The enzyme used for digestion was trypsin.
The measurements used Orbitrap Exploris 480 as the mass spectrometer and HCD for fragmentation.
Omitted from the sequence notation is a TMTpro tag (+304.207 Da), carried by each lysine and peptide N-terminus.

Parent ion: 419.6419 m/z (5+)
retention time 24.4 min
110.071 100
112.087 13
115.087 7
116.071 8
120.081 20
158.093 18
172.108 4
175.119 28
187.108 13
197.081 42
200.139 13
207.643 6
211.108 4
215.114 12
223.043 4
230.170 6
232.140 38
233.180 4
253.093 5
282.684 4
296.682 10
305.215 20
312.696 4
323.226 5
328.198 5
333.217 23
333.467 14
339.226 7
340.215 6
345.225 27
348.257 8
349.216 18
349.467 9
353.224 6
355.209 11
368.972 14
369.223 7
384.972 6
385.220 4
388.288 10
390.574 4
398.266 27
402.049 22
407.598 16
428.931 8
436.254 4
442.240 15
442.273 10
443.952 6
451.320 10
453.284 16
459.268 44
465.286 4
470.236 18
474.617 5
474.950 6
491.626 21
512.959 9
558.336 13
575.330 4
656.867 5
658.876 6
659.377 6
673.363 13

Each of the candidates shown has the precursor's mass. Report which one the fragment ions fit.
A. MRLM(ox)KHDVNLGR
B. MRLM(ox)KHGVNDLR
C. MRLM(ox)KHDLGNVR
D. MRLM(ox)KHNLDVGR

A. Matching the b and y ions to the spectrum gives 12 for A, 7 for B, 9 for C and 8 for D.

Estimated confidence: 0.99
What each peak is: 110.071 (immonium H) | 112.087 (immonium R-17) | 158.093 (y1-17) | 175.119 (y1) | 215.114 (y2-17) | 232.140 (y2) | 253.093 (int HD) | 296.682 (b2(2+)) | 305.215 (whole tag) | 328.198 (y3-17) | 345.225 (y3) | 353.224 (b3(2+)) | 428.931 (b5(3+)) | 436.254 (b1) | 442.240 (y4-17) | 459.268 (y4) | 474.617 (b6(3+)) | 474.950 (b6(3+) iso1) | 512.959 (b7(3+)) | 558.336 (y5) | 575.330 (b2-17) | 673.363 (y6)